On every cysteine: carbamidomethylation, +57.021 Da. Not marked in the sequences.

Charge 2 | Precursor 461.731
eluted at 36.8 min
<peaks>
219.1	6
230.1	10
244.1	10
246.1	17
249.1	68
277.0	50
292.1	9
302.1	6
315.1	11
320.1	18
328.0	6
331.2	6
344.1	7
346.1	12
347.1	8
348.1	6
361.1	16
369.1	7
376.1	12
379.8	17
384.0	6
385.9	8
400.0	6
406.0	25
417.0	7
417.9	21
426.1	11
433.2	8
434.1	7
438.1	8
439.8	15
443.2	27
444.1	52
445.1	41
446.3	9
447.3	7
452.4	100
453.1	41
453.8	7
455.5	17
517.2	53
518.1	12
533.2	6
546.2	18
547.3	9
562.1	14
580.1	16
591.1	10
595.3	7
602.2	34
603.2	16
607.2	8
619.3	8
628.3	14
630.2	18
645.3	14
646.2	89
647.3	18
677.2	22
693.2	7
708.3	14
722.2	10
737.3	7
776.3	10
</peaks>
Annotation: 246.1: y2 | 361.1: y3 | 517.2: y5 | 646.2: y6 | 277.0: b2 | 406.0: b3 | 562.1: b5 | 677.2: b6 | 776.3: b7 | 344.1: y3-NH3 | 628.3: y6-H2O | 249.1: a2 | 452.4: prec-H2O++ | 518.1: y5 iso1 | 647.3: y6 iso1
Assignment: M[Dioxidation]LEGVDVK
Conf.: 90%
Calculated mass: 921.4477 Da
Bond coverage: 5 of 7
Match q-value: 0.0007
Protein match: UDP-galactopyranose mutase (glf, P37747)
Species: Escherichia coli
Precursor neutral mass: 921.447 Da

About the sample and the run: Sample species: Escherichia coli. The sample: method: C18 nanoLC, Orbitrap Fusion Lumos, positive mode, DDA CID. Protease for the digest: trypsin. The fragmentation method was CID. Expect fragment mass errors of up to 0.5 m/z.